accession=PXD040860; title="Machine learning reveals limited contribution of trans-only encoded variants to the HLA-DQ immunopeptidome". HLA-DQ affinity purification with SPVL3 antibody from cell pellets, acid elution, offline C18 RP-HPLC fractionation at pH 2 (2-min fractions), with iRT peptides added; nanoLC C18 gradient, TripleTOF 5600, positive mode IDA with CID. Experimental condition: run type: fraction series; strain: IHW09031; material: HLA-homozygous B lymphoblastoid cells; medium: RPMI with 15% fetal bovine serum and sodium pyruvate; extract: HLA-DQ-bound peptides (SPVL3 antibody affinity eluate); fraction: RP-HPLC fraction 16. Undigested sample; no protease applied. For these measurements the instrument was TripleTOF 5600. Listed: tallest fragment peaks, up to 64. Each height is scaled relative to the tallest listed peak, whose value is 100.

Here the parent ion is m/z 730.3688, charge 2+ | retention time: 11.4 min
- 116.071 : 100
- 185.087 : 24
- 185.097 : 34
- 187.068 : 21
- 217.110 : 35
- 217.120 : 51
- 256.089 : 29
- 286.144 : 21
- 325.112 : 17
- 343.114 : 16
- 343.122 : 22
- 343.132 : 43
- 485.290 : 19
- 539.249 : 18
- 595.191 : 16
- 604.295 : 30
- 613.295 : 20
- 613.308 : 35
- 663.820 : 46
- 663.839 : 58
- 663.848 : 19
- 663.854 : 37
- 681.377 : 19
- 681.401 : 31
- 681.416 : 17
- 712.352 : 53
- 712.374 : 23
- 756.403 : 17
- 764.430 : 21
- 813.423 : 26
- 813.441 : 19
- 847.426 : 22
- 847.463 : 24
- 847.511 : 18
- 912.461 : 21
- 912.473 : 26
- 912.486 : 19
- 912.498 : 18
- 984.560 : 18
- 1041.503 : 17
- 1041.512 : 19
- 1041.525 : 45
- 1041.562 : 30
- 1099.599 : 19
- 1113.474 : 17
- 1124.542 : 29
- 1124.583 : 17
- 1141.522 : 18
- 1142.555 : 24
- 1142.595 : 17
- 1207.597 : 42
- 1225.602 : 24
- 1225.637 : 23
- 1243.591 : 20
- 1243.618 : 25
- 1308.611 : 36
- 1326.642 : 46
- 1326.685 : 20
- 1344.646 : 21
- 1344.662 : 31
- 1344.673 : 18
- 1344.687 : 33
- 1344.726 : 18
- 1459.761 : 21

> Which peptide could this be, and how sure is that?
ADSSPVKAGVETTTP, probability 99%

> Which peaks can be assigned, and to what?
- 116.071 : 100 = y1
- 185.087 : 24 = none
- 185.097 : 34 = none
- 187.068 : 21 = b2
- 217.110 : 35 = none
- 217.120 : 51 = y2
- 256.089 : 29 = b3-H2O
- 286.144 : 21 = int. GVE
- 325.112 : 17 = none
- 343.114 : 16 = none
- 343.122 : 22 = b4-H2O
- 343.132 : 43 = none
- 485.290 : 19 = none
- 539.249 : 18 = b6-H2O
- 595.191 : 16 = none
- 604.295 : 30 = none
- 613.295 : 20 = none
- 613.308 : 35 = b13-H2O 2+
- 663.820 : 46 = none
- 663.839 : 58 = b14-H2O 2+
- 663.848 : 19 = none
- 663.854 : 37 = none
- 681.377 : 19 = none
- 681.401 : 31 = none
- 681.416 : 17 = none
- 712.352 : 53 = none
- 712.374 : 23 = none
- 756.403 : 17 = b8
- 764.430 : 21 = none
- 813.423 : 26 = b9
- 813.441 : 19 = none
- 847.426 : 22 = none
- 847.463 : 24 = none
- 847.511 : 18 = none
- 912.461 : 21 = none
- 912.473 : 26 = b10
- 912.486 : 19 = none
- 912.498 : 18 = none
- 984.560 : 18 = y10-H2O
- 1041.503 : 17 = none
- 1041.512 : 19 = none
- 1041.525 : 45 = b11
- 1041.562 : 30 = none
- 1099.599 : 19 = y11
- 1113.474 : 17 = none
- 1124.542 : 29 = b12-H2O
- 1124.583 : 17 = none
- 1141.522 : 18 = none
- 1142.555 : 24 = b12
- 1142.595 : 17 = none
- 1207.597 : 42 = none
- 1225.602 : 24 = b13-H2O
- 1225.637 : 23 = none
- 1243.591 : 20 = none
- 1243.618 : 25 = b13
- 1308.611 : 36 = none
- 1326.642 : 46 = b14-H2O
- 1326.685 : 20 = none
- 1344.646 : 21 = none
- 1344.662 : 31 = b14
- 1344.673 : 18 = none
- 1344.687 : 33 = none
- 1344.726 : 18 = none
- 1459.761 : 21 = none

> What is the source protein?
Immunoglobulin lambda constant 2 (IGLC2, P0DOY2), residues 44 to 58; number of other genes with the same peptide: 1.

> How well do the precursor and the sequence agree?
With a calculated m/z of 730.3674, the error comes to +1.9 ppm.